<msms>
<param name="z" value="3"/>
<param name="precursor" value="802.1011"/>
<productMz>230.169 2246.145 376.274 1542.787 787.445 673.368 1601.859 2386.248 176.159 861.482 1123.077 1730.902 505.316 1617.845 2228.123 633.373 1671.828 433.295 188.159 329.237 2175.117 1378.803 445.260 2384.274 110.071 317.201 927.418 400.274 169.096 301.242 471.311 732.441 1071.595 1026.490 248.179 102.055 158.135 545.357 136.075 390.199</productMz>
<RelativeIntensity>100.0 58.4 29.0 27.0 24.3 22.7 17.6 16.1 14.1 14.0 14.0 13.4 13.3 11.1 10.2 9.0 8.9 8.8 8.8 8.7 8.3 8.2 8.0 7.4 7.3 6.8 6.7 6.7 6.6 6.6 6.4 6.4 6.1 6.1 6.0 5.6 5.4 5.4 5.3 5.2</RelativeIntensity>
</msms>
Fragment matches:
mz,ion
376.274,y_1 +K[TMT6plex]
433.295,y_2 +G
787.445,y_5 +PQE
1378.803,y_8 +FSK[TMT6plex]
390.199,b_1 +[TMT6plex]-C[Carbamidomethyl]
927.418,b_5
1026.490,b_6 +V
1617.845,b_9 +FSK[TMT6plex]
673.368,y_4-NH3
102.055,imm(E)
136.075,imm(Y)
230.169,cleaved tag
Top hit: [TMT6plex]-C[Carbamidomethyl]C[Carbamidomethyl]LTYVFSK[TMT6plex]PQEGK[TMT6plex]
Estimated probability: 0.90
Mods: a TMT 6/10/11-plex tag on the N-terminus, carbamidomethylation on C1, carbamidomethylation on C2, a TMT 6/10/11-plex tag on K9 and a TMT 6/10/11-plex tag on K14
Calculated mass: 2403.2899 Da
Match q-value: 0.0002
Protein's organism: Nematostella vectensis
Precursor neutral mass: 2403.281 Da

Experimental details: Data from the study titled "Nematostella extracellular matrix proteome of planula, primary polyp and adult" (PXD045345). In terms of species, the sample is from Nematostella vectensis. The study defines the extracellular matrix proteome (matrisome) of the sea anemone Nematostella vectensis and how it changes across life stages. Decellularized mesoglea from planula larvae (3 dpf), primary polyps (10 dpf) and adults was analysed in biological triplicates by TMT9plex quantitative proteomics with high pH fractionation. Conditions of this sample: material: decellularized mesoglea (extracellular matrix). Proteins were digested with trypsin. MS/MS acquired on Q Exactive.